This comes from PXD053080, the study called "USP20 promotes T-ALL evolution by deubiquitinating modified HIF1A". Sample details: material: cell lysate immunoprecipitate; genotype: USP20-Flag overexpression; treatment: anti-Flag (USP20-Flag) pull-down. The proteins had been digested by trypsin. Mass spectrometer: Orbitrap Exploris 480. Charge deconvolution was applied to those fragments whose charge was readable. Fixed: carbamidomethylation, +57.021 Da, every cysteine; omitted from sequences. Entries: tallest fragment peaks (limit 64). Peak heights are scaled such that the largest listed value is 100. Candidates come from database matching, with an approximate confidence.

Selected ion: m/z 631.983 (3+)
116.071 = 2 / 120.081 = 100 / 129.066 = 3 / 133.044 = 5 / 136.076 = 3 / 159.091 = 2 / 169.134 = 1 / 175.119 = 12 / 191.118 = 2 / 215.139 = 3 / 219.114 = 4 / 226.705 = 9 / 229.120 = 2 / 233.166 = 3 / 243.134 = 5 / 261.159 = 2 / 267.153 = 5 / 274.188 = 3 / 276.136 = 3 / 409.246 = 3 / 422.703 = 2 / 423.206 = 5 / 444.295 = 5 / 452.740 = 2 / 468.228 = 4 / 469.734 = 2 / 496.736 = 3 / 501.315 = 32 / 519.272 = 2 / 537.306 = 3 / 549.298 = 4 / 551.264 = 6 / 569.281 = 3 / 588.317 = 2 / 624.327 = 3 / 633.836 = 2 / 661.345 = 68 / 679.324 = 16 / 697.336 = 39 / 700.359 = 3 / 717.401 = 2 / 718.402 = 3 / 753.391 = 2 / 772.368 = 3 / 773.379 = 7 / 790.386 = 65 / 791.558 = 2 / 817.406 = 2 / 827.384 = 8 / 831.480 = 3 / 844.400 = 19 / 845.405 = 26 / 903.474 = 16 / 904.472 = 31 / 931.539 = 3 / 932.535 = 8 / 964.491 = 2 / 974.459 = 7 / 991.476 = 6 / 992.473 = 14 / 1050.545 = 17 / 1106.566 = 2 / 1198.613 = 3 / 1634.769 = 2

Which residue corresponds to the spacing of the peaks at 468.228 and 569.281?
Observed difference: 101.053. Matching residue: threonine (T). Residue mass: 101.048.

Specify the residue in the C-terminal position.
Arginine, symbol R.

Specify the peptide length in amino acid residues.
The peptide has 16 residues.

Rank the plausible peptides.
1) CPPLTQFFLECGGLVR, 0.99

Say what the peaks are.
y1 175.119
y2 274.188
y4 444.295
y5 501.315
y6 661.345
y7 790.386
y8 903.474
y9 1050.545
b4 468.228
b5 569.281
b6 697.336
b7 844.400
b8 991.476
y7-18 772.368
b5-18 551.264
b6-18 679.324
b7-17 827.384
b8-17 974.459
a1 133.044
internal LT 215.139
internal FL-28 233.166
internal LE 243.134
internal FL 261.159
internal QF 276.136
internal PPLT 409.246
internal QFF 423.206
internal PPLTQ 537.306
Imm-F 120.081

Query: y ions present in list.
y1, y2, y4, y5, y6, y7, y8 and y9.

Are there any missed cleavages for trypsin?
It has none.

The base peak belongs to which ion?
The peak at m/z 120.081 belongs to Imm-F, i.e. the immonium ion of phenylalanine.

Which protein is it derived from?
Ubiquitin carboxyl-terminal hydrolase 20 (USP20, Q9Y2K6), residues 166 to 181.